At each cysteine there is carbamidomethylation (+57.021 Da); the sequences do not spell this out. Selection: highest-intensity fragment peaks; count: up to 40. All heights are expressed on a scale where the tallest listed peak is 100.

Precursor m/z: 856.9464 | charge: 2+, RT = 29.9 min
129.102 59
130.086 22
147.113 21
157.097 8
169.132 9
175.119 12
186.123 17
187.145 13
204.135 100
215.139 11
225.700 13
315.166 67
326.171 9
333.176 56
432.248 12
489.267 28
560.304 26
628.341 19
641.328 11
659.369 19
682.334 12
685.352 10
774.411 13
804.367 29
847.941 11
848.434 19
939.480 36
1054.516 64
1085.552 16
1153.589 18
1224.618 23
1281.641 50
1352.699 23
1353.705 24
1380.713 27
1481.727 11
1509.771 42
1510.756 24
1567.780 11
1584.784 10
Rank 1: LTEAGRPVDDVAGVEGK
Chance of being right: 99%
PTMs: none
Theoretical neutral mass: 1711.8741 Da
Precursor error: +2.4 ppm
Share of listed intensity explained: 89%
Bonds covered: 11 of 16
Marked peaks: 129.102 is y1-H2O, 130.086 is y1-NH3, 147.113 is y1, 157.097 is internal-GV, 186.123 is y2-H2O, 187.145 is a2, 204.135 is y2, 215.139 is b2, 315.166 is y3-H2O, 326.171 is b3-H2O, 333.176 is y3, 432.248 is y4, 489.267 is y5, 560.304 is y6, 628.341 is b6, 641.328 is b13²⁺, 659.369 is y7, 682.334 is b14-NH3²⁺, 685.352 is y14²⁺, 774.411 is y8, 847.941 is p-H2O²⁺, 848.434 is p-NH3²⁺, 939.480 is b9, 1054.516 is b10, 1085.552 is y11, 1153.589 is b11, 1224.618 is b12, 1281.641 is b13, 1352.699 is y14-NH3, 1353.705 is y14-NH3 isotope, 1380.713 is b14, 1481.727 is y15-NH3, 1509.771 is b15

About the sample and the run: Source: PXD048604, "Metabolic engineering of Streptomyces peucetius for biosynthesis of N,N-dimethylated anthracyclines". Taxon: Streptomyces peucetius subsp. caesius. Protease used: trypsin. The measurements used Q Exactive HF as the mass spectrometer and HCD for fragmentation.